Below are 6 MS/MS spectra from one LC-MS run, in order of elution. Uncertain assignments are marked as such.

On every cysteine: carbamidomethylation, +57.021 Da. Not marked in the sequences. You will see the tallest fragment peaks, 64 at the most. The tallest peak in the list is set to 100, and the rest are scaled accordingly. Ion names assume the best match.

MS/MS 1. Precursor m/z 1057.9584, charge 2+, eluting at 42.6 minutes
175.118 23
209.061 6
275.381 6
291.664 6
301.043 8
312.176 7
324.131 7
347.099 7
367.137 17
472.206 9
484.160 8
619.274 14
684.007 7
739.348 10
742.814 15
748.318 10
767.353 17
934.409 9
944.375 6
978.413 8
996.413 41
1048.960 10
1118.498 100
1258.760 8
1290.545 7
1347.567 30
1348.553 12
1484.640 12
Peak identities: {"175.118": "y1", "312.176": "y2", "472.206": "y3", "619.274": "y4", "748.318": "y5", "934.409": "y7", "1118.498": "y9", "1290.545": "y11", "1347.567": "y12", "742.814": "y13^2", "767.353": "b7", "996.413": "b10", "978.413": "b10-18", "739.348": "a7", "324.131": "internal-GEH", "347.099": "internal-CGE", "367.137": "internal-HGGD", "484.160": "internal-CGEH"}
Hits:
1) LGICGEHGGDPSSVEFCHR isolated at M+1	99%
Order not shown by the fragments: L1-E6, G9-D10, P11-S12, S13-V14

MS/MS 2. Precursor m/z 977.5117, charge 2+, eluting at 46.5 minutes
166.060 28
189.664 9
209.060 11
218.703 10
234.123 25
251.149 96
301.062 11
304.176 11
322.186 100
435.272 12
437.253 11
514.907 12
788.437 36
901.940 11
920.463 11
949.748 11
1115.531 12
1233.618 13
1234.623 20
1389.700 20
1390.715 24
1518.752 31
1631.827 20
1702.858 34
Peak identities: {"437.253": "y3", "788.437": "y6", "1233.618": "y10", "1389.700": "y12", "1518.752": "y13", "1631.827": "y14", "1702.858": "y15", "920.463": "y16^2", "251.149": "b2", "322.186": "b3", "435.272": "b4", "1115.531": "y9-17", "304.176": "b3-18", "1234.623": "y10 iso1", "1390.715": "y12 iso1"}
Hits:
1) IHAIEGVTQTDTHLVYR isolated at M+1	99%
Order not shown by the fragments: G6-V7, T8-D11, T12-L14, V15-R17

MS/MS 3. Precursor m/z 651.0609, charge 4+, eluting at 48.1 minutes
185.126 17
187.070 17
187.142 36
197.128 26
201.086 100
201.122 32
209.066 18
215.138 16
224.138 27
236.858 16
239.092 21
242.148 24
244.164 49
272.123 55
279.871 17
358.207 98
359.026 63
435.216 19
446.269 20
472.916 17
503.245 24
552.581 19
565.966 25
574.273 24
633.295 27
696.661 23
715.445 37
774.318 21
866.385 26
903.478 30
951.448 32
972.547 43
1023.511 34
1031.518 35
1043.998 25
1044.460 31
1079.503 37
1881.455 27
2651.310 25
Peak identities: {"435.216": "y4", "1043.998": "y19^2", "1079.503": "y20^2", "201.086": "b2", "272.123": "b3"}
Hits:
1) AEAAVAGEGIARPIMIDCSHDNSSK isolated at M+2	60%

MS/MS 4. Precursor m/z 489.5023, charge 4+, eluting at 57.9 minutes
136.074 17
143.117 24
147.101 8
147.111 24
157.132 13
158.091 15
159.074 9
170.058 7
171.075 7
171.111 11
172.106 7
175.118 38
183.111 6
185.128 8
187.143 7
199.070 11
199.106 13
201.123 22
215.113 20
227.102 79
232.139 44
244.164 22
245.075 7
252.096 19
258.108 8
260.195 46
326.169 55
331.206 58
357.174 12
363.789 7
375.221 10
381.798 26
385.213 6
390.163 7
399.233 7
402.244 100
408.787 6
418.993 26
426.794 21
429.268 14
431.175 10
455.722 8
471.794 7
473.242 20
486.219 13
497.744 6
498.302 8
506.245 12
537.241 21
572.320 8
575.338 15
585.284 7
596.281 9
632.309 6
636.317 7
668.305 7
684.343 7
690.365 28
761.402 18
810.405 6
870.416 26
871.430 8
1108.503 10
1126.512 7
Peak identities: {"175.118": "y1", "232.139": "y2", "331.206": "y3", "402.244": "y4", "455.722": "b8^2", "506.245": "b9^2", "158.091": "y1-17", "215.113": "y2-17", "385.213": "y4-17", "498.302": "y5-17", "159.074": "a2", "596.281": "internal-PDFVH"}
Hits:
1) DAKPDFVHTLN[+0.9840]GSGLAVGR	85%
Order not shown by the fragments: D1-H8, L10-L15

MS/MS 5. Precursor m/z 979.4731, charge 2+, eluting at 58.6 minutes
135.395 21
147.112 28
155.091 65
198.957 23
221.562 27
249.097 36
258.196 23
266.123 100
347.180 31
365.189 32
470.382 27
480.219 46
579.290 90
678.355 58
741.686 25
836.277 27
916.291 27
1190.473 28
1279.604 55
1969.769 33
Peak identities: {"147.112": "y1", "1279.604": "y12", "266.123": "b2", "365.189": "b3", "480.219": "b4", "579.290": "b5", "678.355": "b6", "249.097": "b2-17", "347.180": "b3-18"}
Hits:
1) HQVDVVGPVCESGDFLAK isolated at M+1	90%
Order not shown by the fragments: H1-Q2, G7-A17

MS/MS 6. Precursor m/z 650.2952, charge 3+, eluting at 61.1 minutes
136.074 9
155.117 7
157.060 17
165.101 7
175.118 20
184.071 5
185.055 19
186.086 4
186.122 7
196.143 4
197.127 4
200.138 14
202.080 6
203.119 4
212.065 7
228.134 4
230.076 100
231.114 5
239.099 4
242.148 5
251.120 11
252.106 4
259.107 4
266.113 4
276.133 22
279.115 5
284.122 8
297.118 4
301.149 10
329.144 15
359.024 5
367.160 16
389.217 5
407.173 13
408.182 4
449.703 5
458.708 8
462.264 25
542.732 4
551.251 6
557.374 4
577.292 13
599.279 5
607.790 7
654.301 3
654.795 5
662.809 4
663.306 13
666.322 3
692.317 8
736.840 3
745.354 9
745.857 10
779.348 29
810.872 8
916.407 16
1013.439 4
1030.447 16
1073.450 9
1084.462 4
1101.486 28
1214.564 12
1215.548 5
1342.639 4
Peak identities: {"175.118": "y1", "462.264": "y4", "577.292": "y5", "692.317": "y6", "779.348": "y7", "916.407": "y8", "458.708": "y8^2", "1030.447": "y9", "1101.486": "y10", "551.251": "y10^2", "1214.564": "y11", "607.790": "y11^2", "1342.639": "y12", "745.354": "y13^2", "810.872": "y14^2", "230.076": "b2", "329.144": "b3", "449.703": "y8-18^2", "1084.462": "y10-17", "542.732": "y10-17^2", "599.279": "y11-17^2", "662.809": "y12-18^2", "663.306": "y12-17^2", "736.840": "y13-17^2", "212.065": "b2-18", "202.080": "a2", "301.149": "a3", "186.086": "internal-AN", "203.119": "internal-VM-28", "231.114": "internal-VM", "242.148": "internal-QI", "251.120": "internal-MF-28", "252.106": "internal-NH", "276.133": "internal-FQ", "279.115": "internal-MF", "389.217": "internal-FQI", "407.173": "internal-MFQ", "745.857": "y13^2 iso1"}
Hits:
1) N[+0.9840]NVMFQIANHSDDSTVR	50%
2) NN[+0.9840]VMFQIANHSDDSTVR	45%
The peaks do not settle the modification site.

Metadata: Source species: Nitrospira moscoviensis. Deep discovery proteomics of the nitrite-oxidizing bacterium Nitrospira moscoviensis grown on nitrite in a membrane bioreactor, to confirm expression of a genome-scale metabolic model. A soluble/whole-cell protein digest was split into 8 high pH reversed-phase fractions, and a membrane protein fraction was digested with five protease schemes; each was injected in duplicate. Sample conditions: run type: fraction series; strain: M-1; genome: NZ_CP011801.1; material: cells; medium: NOB mineral salts medium with nitrite; setting: membrane bioreactor, steady state; extract: soluble protein fraction, high pH reversed-phase fractionated; fraction: high pH fraction 4. Digestion of the proteins employed trypsin. The data come from Q Exactive.